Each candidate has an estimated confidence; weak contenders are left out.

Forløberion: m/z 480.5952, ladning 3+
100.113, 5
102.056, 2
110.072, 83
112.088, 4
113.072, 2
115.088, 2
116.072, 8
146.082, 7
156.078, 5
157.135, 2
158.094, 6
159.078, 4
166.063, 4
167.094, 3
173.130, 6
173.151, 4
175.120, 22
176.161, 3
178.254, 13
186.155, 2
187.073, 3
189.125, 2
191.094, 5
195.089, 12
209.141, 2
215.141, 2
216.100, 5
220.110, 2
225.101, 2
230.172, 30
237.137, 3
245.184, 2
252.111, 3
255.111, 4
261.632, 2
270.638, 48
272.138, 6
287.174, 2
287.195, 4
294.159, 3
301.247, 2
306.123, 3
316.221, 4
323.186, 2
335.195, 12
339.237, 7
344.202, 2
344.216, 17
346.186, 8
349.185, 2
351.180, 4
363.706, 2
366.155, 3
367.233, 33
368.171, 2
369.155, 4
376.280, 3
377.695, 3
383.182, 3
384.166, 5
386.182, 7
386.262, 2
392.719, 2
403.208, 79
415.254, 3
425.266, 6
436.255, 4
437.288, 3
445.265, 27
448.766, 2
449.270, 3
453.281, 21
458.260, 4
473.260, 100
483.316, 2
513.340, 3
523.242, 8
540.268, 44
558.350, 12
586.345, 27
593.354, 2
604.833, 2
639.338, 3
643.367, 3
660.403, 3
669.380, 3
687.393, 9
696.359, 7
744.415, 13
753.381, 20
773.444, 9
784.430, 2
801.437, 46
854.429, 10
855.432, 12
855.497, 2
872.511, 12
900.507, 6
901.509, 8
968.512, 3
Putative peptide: (tmt)-GGEITGGVHGGNR
Reliability: confident
Elemental formula: C56[13C]4H99N20[15N]O20
Calculated monoisotopic mass: 1438.7480 Da
Error: +11.0 ppm
Backbone bonds with an ion: 11 of 12
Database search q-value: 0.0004
Protein match: Urocanate reductase (Dhaf_4309, B8FUP4)
Neutral mass: 1438.764 Da
Order not shown by the fragments: G11-N12
Marked peaks: 175.12 [y(1) +R]; 346.19 [y(3) +GN]; 403.21 [y(4) +G]; 540.27 [y(5) +H]; 270.64 [y(5)++]; 639.34 [y(6) +V]; 696.36 [y(7) +G]; 753.38 [y(8) +G]; 854.43 [y(9) +T]; 287.20 [b(1) +(tmt)-G]; 344.22 [b(2) +G]; 473.26 [b(3) +E]; 586.35 [b(4) +I]; 687.39 [b(5) +T]; 744.42 [b(6) +G]; 801.44 [b(7) +G]; 900.51 [b(8) +V]; 158.09 [y(1)-NH3]; 272.14 [y(2)-NH3]; 386.18 [y(4)-NH3]; 523.24 [y(5)-NH3]; 669.38 [b(5)-H2O]; 316.22 [a(2)]; 445.27 [a(3)]; 558.35 [a(4)]; 773.44 [a(7)]; 872.51 [a(8)]; 159.08 [internal-TG]; 167.09 [internal-HG-CO]; 187.07 [internal-GE]; 195.09 [internal-HG]; 209.14 [internal-VH-CO]; 215.14 [internal-IT]; 216.10 [internal-TGG]; 237.14 [internal-VH]; 252.11 [internal-HGG]; 294.16 [internal-GVH]; 351.18 [internal-GGVH]; 366.16 [internal-HGGN]; 102.06 [imm. E]; 110.07 [imm. H]; 112.09 [imm. R-NH3]; 230.17 [intact tag]

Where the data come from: The origin of the sample is Desulfitobacterium hafniense DCB-2. Recorded for this sample: strain: DCB-2; material: cells; extract: OFF-Gel peptide fraction; fraction: 10. The protease here was trypsin. Run on Orbitrap Fusion Lumos, fragmented with HCD.